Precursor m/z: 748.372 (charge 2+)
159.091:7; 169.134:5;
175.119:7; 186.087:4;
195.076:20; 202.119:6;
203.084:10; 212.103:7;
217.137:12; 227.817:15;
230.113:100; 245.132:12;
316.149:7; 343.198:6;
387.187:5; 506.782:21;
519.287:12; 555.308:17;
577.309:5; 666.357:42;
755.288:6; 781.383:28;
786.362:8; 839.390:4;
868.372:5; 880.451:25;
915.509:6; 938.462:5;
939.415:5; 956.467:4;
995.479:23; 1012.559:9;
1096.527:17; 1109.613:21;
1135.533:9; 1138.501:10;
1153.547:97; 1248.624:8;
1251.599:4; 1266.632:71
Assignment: TQIGTDVDFGSLSR, 99%
Mods: none
Chemical formula: C63H102N18O24
Theoretical neutral mass: 1494.7314 Da
Bonds covered: 9 of 13
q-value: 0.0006
Precursor neutral mass: 1494.729 Da
Annotation: {"175.119": "y1", "202.119": "a2", "212.103": "b2-H2O", "230.113": "b2", "316.149": "int. TDV", "343.198": "b3", "387.187": "int. IGTD", "519.287": "y5", "666.357": "y6", "781.383": "y7", "880.451": "y8", "995.479": "y9", "1096.527": "y10", "1135.533": "y11-H2O", "1153.547": "y11", "1248.624": "y12-H2O", "1266.632": "y12"}

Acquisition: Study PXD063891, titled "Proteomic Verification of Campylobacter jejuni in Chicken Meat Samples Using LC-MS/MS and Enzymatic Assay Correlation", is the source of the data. Recorded for this sample: material: bacterial colonies isolated from retail chicken meat; medium: selective agar, microaerobic, 37 °C; extract: whole-cell lysate, in-gel trypsin digest. Proteins were subjected to digestion with trypsin. Measured on Orbitrap Exploris 240.